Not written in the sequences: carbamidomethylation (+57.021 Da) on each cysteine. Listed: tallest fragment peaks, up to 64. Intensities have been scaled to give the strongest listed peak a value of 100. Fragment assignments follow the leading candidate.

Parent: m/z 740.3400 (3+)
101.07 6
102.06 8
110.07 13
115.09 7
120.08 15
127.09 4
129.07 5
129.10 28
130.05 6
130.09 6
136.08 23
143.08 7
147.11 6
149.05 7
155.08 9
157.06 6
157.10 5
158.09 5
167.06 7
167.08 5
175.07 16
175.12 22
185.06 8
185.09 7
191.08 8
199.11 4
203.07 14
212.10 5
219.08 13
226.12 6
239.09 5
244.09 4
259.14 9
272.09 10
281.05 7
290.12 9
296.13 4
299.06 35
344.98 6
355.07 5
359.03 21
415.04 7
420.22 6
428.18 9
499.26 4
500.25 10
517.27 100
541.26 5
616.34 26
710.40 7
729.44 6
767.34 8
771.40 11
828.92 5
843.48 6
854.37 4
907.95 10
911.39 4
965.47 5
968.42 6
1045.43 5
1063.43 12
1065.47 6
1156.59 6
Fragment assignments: imm. E 102.06, int PS-CO 157.10, y1-NH3 158.09, int PS-H2O 167.08, a2 175.07, y1 175.12, b2-H2O 185.06, int PS 185.09, int TP 199.11, b2 203.07, int EN 244.09, y5^2 259.14, b3-H2O 272.09, y4 420.22, int PSEN 428.18, y5-H2O 499.26, y5-NH3 500.25, y5 517.27, int PSENL 541.26, y6 616.34, y15^2 771.40, y16^2 828.92, y18^2 907.95, y19^2 965.47, b11-H2O 1045.43, b11 1063.43, y11 1156.59
Best match: DSSDSADGRATPSENLVPSSAR
Chance of being right: 90%
Also possible: -
Mass error: -5.2 ppm
Explained intensity: 50%
Cleavages seen: 10 of 21
From protein: Cleavage and polyadenylation specificity factor subunit 7 (CPSF7, Q8N684)
Position in protein: 193-214
Organism: Homo sapiens
Measured neutral mass: 2217.998 Da
Residues the ladder does not order: D1-S2, S5-A6, G8-T11, P12-L16, S19-A21

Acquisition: The analysed material came from Homo sapiens. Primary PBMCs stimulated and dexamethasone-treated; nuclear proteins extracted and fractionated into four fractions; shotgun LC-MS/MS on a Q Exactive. Recorded for this sample: material: peripheral blood mononuclear cells; treatment: inflammatory stimulation plus dexamethasone; extract: nuclear proteins; method: Q Exactive LC-MS/MS. Proteins were cut into peptides with trypsin. Spectra were acquired by HCD fragmentation.